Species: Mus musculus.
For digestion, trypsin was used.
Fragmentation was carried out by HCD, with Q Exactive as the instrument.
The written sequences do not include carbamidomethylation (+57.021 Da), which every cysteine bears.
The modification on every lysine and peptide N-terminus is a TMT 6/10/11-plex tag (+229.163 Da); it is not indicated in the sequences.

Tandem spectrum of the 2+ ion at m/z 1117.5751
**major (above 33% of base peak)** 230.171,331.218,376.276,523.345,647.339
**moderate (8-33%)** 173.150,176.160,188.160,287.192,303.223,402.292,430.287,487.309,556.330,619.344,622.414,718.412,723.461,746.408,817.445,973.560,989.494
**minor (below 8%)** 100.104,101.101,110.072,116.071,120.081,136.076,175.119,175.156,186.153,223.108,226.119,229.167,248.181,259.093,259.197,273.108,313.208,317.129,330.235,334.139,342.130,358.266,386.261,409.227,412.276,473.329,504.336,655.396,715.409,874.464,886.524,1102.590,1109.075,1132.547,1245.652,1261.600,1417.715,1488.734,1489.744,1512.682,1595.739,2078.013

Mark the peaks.
- y1 +K, 376.276
- y2 +F, 523.345
- y3 +V, 622.414
- y4 +T, 723.461
- y5 +Y, 886.524
- y6 +S, 973.560
- y7 +E, 1102.590
- y8 +E[Methyl], 1245.652
- y10 +GD, 1417.715
- y11 +A, 1488.734
- b1 +T, 331.218
- b2 +V, 430.287
- b3 +G, 487.309
- b4 +C, 647.339
- b5 +V, 746.408
- b6 +A, 817.445
- b7 +G, 874.464
- b8 +D, 989.494
- b9 +E[Methyl], 1132.547
- b10 +E, 1261.600
- y1-H2O, 358.266
- b2-H2O, 412.276
- a1, 303.223
- a2, 402.292
- a4, 619.344
- a5, 718.412
- internal DE[Methyl], 259.093
- internal E[Methyl]E, 273.108
- internal VGC, 317.129
- Imm-F, 120.081
- Imm-Y, 136.076
- intact tag, 230.171

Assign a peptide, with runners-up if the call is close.
TVGCVAGDE[Methyl]ESYTVFK
Estimated confidence: 90%
Competing matches: n/a

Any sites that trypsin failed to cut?
No missed sites.